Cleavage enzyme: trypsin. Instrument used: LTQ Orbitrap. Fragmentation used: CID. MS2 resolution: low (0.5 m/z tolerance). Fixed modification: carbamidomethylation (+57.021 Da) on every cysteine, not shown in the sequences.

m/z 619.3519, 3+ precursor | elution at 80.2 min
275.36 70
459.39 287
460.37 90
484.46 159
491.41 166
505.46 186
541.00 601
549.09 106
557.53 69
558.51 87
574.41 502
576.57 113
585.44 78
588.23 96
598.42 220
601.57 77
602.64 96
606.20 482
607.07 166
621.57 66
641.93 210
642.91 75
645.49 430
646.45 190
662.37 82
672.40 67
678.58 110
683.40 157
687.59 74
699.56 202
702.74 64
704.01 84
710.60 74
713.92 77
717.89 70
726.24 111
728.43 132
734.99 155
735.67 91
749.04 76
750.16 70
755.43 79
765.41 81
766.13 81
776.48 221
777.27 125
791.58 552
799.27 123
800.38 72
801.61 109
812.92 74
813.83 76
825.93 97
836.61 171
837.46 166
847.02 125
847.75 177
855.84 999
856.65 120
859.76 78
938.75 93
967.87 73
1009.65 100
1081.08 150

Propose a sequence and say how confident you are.
VIDREIVLAAMADAIQK - almost certain, 99%

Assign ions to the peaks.
855.84 [b16^2]; 541.00 [b10^2]; 791.58 [b15^2]; 574.41 [y5]; 606.20 [b11^2]; 645.49 [y6]; 459.39 [y4]; 776.48 [y7]; 641.93 [b12^2]; 699.56 [b13^2]; 646.45 [y6 isotope]; 505.46 [b9^2]; 484.46 [b4]; 734.99 [b14^2]; 1009.65 [b9]; 938.75 [b8]; 460.37 [y4 isotope]; 765.41 [y14^2]; 585.44 [a5]; 275.36 [y2]